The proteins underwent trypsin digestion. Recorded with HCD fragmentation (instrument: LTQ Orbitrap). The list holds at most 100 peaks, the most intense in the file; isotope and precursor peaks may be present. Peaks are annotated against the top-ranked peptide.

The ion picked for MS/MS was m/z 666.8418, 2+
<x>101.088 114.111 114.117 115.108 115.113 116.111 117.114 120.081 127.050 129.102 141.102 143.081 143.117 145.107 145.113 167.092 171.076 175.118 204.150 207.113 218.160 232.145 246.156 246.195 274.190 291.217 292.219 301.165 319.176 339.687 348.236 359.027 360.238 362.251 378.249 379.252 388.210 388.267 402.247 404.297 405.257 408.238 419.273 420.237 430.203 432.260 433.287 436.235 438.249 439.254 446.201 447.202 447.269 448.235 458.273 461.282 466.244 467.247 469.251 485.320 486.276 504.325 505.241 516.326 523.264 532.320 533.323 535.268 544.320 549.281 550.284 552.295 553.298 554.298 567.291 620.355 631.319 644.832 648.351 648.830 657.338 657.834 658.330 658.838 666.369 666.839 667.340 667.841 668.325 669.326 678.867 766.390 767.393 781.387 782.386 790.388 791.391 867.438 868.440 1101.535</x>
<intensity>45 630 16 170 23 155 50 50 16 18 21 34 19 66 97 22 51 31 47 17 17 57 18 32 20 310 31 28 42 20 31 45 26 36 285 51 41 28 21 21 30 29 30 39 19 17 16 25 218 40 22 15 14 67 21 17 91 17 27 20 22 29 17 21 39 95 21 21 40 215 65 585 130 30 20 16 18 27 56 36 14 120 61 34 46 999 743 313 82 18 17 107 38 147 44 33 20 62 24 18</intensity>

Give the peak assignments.
tag reporter = 114.111 | tag reporter = 114.117 | tag reporter = 115.108 | tag reporter = 115.113 | tag reporter = 116.111 | tag reporter = 117.114 | immonium F = 120.081 | a1 = 204.150 | b1 = 232.145 | y1-17 = 274.190 | y1 = 291.217 | y1+i = 292.219 | b2-18 = 301.165 | b2 = 319.176 | y2-18 = 360.238 | y2 = 378.249 | y2+i = 379.252 | a3 = 438.249 | a3+i = 439.254 | b3-18 = 448.235 | b3 = 466.244 | b3+i = 467.247 | y3-17 = 535.268 | b4-18 = 549.281 | b4-18+i = 550.284 | y3 = 552.295 | y3+i = 553.298 | y3+2i = 554.298 | b4 = 567.291 | b5-18 = 648.351 | precursor-18^2 = 657.834 | precursor-18^2+i = 658.330 | precursor^2 = 666.839 | precursor^2+i = 667.340 | precursor^2+2i = 667.841 | y5 = 766.390 | y5+i = 767.393 | b6 = 781.387 | b6+i = 782.386 | y6 = 867.438 | y6+i = 868.440 | y8 = 1101.535

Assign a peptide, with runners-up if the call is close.
[iTRAQ4plex]-SSFTVDC[Propionamide]SK[iTRAQ4plex] 90%

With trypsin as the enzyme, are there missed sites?
There are none.

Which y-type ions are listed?
y1, y2, y3, y5, y6 and y8.

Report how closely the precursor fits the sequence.
The computed m/z is 666.8390; the error is therefore +4.2 ppm.